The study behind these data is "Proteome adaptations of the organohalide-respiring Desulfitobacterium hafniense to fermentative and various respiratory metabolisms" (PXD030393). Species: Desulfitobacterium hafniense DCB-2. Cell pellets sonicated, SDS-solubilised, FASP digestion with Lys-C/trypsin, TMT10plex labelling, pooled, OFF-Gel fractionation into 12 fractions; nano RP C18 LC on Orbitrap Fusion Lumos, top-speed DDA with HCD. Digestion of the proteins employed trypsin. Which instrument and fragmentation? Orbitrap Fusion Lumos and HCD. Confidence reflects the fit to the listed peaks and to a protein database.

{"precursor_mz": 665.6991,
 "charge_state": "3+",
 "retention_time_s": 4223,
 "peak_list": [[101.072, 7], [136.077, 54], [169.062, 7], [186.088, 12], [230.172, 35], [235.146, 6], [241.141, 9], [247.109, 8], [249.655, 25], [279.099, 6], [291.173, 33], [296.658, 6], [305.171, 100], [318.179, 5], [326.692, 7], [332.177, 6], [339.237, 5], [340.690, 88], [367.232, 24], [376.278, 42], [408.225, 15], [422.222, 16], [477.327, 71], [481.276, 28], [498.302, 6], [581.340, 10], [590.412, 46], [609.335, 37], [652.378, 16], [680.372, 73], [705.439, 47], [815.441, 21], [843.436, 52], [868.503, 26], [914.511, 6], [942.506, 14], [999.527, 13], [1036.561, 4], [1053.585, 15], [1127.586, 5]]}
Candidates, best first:
1) [+229.1629]-HNQAYVGQYDLTK[+229.1629] (0.99)
Modifications: a TMT 6/10/11-plex tag on the N-terminus and a TMT 6/10/11-plex tag on K13 | Theoretical neutral mass: 1994.0627 Da | Matched intensity: 89% | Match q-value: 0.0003 | Taxon: Desulfitobacterium hafniense | Measured neutral mass: 1994.075 Da
Annotation: 376.28: y(1) | 477.33: y(2) | 590.41: y(3) | 705.44: y(4) | 868.50: y(5) | 1053.59: y(7) | 367.23: b(1) | 481.28: b(2) | 241.14: b(2)++ | 609.34: b(3) | 305.17: b(3)++ | 680.37: b(4) | 340.69: b(4)++ | 843.44: b(5) | 422.22: b(5)++ | 942.51: b(6) | 999.53: b(7) | 1127.59: b(8) | 1036.56: y(7)-NH3 | 296.66: b(3)-NH3++ | 332.18: b(4)-NH3++ | 339.24: a(1) | 581.34: a(3) | 652.38: a(4) | 815.44: a(5) | 914.51: a(6) | 186.09: internal GQ | 279.10: internal YD | 101.07: imm Q | 136.08: imm Y | 230.17: tag ion